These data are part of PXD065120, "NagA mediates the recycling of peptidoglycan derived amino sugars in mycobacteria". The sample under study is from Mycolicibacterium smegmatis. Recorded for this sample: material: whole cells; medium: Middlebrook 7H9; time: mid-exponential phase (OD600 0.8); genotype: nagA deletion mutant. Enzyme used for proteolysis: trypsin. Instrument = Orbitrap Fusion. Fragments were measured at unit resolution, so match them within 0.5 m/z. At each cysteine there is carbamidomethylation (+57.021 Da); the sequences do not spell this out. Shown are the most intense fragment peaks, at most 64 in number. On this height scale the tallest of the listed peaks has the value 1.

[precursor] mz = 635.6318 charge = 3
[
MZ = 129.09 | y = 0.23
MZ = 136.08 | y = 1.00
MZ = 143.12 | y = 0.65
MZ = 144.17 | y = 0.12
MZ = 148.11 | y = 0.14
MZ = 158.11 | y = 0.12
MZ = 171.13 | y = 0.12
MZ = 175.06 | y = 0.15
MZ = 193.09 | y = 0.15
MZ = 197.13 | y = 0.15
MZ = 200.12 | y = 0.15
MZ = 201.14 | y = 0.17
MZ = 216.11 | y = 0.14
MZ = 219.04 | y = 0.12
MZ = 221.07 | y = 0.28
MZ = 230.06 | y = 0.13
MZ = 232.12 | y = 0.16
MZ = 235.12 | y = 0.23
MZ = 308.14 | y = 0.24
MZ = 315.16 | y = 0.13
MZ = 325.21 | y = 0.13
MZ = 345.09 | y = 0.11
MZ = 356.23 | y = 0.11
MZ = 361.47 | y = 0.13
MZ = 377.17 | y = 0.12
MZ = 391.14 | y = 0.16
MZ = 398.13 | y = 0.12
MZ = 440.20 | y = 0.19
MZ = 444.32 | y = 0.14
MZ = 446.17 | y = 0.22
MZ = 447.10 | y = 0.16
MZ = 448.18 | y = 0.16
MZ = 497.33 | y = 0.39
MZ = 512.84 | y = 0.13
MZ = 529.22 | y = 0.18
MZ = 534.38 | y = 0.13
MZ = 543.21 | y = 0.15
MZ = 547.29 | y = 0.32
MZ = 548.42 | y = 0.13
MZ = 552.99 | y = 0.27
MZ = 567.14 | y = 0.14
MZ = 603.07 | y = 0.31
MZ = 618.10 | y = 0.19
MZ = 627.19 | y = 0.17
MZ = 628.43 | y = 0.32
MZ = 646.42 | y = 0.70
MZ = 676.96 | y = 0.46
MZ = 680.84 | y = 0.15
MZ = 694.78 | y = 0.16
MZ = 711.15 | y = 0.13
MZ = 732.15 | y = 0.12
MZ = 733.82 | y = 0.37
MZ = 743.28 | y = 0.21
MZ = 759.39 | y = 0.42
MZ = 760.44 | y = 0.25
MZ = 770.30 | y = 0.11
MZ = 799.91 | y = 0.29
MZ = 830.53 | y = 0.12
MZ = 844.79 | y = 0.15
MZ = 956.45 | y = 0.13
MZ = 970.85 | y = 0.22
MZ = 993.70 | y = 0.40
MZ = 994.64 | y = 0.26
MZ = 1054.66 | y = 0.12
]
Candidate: YGSMNDDEPHIVVATTR 0.99
Modifications: none | Molecular formula: C80H125N23O29S | Mass error: +0.1 ppm | Bonds covered: 10 of 16 | Protein: Valine--tRNA ligase (valS, I7G5N8) | Residues: 212-228 | Taxon: Mycolicibacterium smegmatis | Order not fixed by the main ion series: Y1-G2, D6-E8, P9-H10, V13-A14
Matched peaks:
m/z 136.08: immonium Y
m/z 158.11: y1-17
m/z 175.06: y1
m/z 193.09: a2
m/z 221.07: b2
m/z 308.14: b3
m/z 377.17: y3
m/z 497.33: y9^2+
m/z 529.22: y5-18
m/z 547.29: y5
m/z 548.42: y5 isotope
m/z 552.99: b5 or y10-18^2+
m/z 646.42: y6
m/z 676.96: y12^2+
m/z 733.82: y13^2+
m/z 759.39: y7
m/z 760.44: y7 isotope
m/z 993.70: y9
m/z 994.64: y9 isotope